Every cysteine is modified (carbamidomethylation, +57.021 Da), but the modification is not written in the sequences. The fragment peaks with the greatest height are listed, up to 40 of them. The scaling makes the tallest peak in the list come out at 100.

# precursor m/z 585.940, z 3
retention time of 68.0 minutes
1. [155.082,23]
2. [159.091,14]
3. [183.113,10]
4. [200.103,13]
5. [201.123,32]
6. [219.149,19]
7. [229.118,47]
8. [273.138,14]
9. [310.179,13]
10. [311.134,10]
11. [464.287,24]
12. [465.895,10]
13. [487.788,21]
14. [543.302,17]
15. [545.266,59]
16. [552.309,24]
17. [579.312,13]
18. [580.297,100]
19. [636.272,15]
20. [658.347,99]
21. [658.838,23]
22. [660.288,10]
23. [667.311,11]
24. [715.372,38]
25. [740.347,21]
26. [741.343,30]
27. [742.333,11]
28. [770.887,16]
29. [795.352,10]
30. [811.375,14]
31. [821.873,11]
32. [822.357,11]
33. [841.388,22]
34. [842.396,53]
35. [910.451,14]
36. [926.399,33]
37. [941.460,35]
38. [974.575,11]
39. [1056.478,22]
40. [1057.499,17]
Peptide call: LGGEVHSMVWDPSGER 90%
Modified residues: none
Molecular formula: C75H114N22O25S
Monoisotopic mass: 1754.8046 Da
Cleavages seen: 5 of 15
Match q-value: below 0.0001
Source protein: Aladin (Aaas, G3HV48)
Organism: Cricetulus griseus
Measured neutral mass: 1754.798 Da
Order not fixed by the main ion series: G2-M8, P12-R16
Peak identities:
| m/z | ion |
|---|---|
| 545.266 | y5 |
| 273.138 | y5²⁺ |
| 660.288 | y6 +D |
| 821.873 | y15²⁺ |
| 811.375 | b8 |
| 910.451 | b9 +V |
| 159.091 | immonium W |

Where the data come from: Material from Cricetulus griseus was analysed. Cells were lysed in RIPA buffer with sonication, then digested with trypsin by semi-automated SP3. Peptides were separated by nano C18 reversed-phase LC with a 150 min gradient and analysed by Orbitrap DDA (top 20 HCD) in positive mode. The enzyme used for digestion was trypsin. The instrument was Orbitrap Eclipse, and the fragmentation method was HCD.